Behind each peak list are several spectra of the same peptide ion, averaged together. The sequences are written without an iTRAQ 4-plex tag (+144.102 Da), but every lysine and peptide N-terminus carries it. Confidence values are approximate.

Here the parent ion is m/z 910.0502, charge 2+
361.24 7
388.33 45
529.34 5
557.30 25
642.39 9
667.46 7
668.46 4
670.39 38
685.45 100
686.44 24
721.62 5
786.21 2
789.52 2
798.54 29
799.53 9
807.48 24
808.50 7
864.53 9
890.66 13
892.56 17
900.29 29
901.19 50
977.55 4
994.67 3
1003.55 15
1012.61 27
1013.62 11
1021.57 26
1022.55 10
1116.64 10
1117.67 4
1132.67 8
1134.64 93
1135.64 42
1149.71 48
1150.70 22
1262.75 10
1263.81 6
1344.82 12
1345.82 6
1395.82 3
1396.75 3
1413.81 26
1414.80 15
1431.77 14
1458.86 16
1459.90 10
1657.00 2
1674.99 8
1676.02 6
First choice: SEPVIHTLLPLSPK
Probability: 99%
Formula: C79[13C]6H143N19[15N]2O22 | Theoretical neutral mass: 1818.0859 Da
Ions assigned: 685.45 = y5; 1134.64 = b9; 901.19 = prec-H2O++; 1149.71 = y9; 388.33 = y2; 1135.64 = b9 M+1; 670.39 = b5; 798.54 = y6; 1012.61 = y8; 1413.81 = b12-H2O; 1021.57 = b8; 557.30 = b4; 807.48 = b6; 686.44 = y5 M+1; 1150.70 = y9 M+1; 1458.86 = y12; 1414.80 = b12-H2O M+1; 1003.55 = b8-H2O; 1431.77 = b12; 1344.82 = b11; 1013.62 = y8 M+1; 1022.55 = b8 M+1; 1262.75 = y10; 1116.64 = b9-H2O; 1459.90 = y12 M+1; 799.53 = y6 M+1; 642.39 = a5; 1132.67 = y9-NH3; 667.46 = y5-H2O; 361.24 = b2; 808.50 = b6 M+1; 1345.82 = b11 M+1; 1263.81 = y10 M+1; 529.34 = a4; 994.67 = y8-H2O; 789.52 = b6-H2O

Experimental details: The sample was obtained from Arabidopsis thaliana. The technique used to fragment the peptides was CID. Expect fragment mass errors of up to 0.5 m/z.